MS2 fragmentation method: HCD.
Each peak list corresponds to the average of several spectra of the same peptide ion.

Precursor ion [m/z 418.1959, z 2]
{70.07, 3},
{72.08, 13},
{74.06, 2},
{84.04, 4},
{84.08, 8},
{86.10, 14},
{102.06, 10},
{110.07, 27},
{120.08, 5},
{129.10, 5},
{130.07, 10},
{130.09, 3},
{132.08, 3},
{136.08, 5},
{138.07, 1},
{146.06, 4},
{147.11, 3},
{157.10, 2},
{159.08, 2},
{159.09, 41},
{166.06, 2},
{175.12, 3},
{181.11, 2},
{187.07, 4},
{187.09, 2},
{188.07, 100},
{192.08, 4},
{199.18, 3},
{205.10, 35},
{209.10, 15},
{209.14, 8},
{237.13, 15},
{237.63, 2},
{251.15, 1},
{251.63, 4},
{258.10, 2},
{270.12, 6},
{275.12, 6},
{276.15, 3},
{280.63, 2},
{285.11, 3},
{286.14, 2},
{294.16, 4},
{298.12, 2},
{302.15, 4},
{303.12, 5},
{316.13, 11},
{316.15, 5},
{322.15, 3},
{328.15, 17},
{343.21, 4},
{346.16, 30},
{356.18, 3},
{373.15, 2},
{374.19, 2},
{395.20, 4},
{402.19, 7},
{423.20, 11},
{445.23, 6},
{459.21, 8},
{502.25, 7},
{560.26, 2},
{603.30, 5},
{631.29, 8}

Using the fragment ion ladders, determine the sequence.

With m/z 418.1959 and charge 2+, the precursor has a neutral mass of 834.377 Da.

Starting from a proton (1.007), the b series reads from the N-terminus:
b2 209.10: +208.09 = a mass that would fit A + H
b3 346.16: +137.06 = H
b4 445.23: +99.07 = V
b5 502.25: +57.02 = G
b6 631.29: +129.04 = E
Between the last b ion and the whole peptide (MH+ - H2O): 186.08 = W

From these steps alone: <gap 208.09>HVGEW.

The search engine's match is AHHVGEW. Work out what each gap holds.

AH accounts for the 208.09 gap (calc. 208.096).
Whole peptide: calculated 834.377 Da, measured 834.377.

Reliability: confident, 98%
Peak assignments: imm V = 72.08, imm E-H2O = 84.04, imm E = 102.06, imm H = 110.07, internal VG-CO = 129.10, internal VG = 157.10, internal GE-CO = 159.08, imm W = 159.09, a2 = 181.11, internal GE = 187.07, y1-H2O = 187.09, y1 = 205.10, b2 = 209.10, internal HV-CO = 209.14, internal HV = 237.13, b5++ = 251.63, internal HH = 275.12, internal VGE = 286.14, internal HVG = 294.16, y2-H2O = 316.13, b6++ = 316.15, b3-H2O = 328.15, b3 = 346.16, y3-H2O = 373.15, internal HHV = 374.19, internal HVGE = 423.20, b4 = 445.23, b5 = 502.25, a6 = 603.30, b6 = 631.29